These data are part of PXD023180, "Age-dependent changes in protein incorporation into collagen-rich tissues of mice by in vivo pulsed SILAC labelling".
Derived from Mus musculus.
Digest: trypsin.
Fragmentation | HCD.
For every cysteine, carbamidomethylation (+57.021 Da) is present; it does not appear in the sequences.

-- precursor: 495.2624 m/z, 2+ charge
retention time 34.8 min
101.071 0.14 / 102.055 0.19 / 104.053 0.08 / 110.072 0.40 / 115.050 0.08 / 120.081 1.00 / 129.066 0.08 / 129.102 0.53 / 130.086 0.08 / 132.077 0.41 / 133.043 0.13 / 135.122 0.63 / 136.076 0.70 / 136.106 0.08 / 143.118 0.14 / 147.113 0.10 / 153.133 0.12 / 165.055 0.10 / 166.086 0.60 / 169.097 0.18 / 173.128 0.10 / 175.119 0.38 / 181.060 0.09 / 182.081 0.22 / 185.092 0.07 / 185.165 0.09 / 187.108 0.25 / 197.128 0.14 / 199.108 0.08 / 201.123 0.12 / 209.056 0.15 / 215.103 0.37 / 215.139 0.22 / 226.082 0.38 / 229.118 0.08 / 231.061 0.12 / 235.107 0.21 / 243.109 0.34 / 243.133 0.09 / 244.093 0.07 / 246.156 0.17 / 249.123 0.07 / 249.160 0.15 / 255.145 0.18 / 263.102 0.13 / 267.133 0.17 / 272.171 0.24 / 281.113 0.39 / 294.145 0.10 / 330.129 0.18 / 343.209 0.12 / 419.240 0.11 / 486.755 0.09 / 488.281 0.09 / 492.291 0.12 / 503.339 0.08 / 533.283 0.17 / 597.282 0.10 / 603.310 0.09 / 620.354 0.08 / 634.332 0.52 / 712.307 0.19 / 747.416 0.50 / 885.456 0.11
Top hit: NQLTNFPR - very high
Mods: none
Share of listed intensity explained: 29%
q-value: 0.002
Taxon: Mus musculus
Peptide ends: one end was not made by the enzyme
Order not fixed by the main ion series: N1-Q2
Assigned peaks: immonium Q 101.071 | immonium F 120.081 | y1 175.119 | b2-17 226.082 | b2 243.109 | y2-17 255.145 | y2 272.171 | y3 419.240 | y4 533.283 | y5 634.332 | y6 747.416